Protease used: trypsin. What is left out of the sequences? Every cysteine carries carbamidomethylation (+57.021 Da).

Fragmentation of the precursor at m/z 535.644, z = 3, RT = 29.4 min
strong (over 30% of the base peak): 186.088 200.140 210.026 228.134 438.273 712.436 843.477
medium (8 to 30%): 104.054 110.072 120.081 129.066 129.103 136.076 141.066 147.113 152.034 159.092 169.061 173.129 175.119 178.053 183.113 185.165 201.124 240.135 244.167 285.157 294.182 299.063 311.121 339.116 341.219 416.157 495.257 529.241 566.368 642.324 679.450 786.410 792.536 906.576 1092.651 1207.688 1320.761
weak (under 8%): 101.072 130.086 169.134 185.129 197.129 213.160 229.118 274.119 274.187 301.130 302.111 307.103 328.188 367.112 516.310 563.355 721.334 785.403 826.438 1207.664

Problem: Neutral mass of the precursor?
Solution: It is 1603.910 Da, since (m/z − 1.00728) × 3 gives that value.

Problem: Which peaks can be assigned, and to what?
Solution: {"101.07": "immonium Q", "129.10": "y1-H2O", "130.09": "y1-NH3", "147.11": "y1", "159.09": "immonium W", "169.06": "b2-NH3", "186.09": "b2", "244.17": "y2", "285.16": "b3", "328.19": "int VID", "341.22": "y3", "416.16": "int DWN", "438.27": "y4", "495.26": "b5-H2O", "529.24": "int IDWN", "566.37": "y5", "679.45": "y6", "792.54": "y7", "906.58": "y8", "1092.65": "y9", "1207.69": "y10", "1320.76": "y11"}

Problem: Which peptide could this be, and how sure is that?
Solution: GQVIDWNLIKPPPK, secure, 99%

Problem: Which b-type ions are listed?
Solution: b2 and b3.

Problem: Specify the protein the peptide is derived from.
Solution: UTP--glucose-1-phosphate uridylyltransferase (ACA1_036900, L8H358), residues 83 to 96.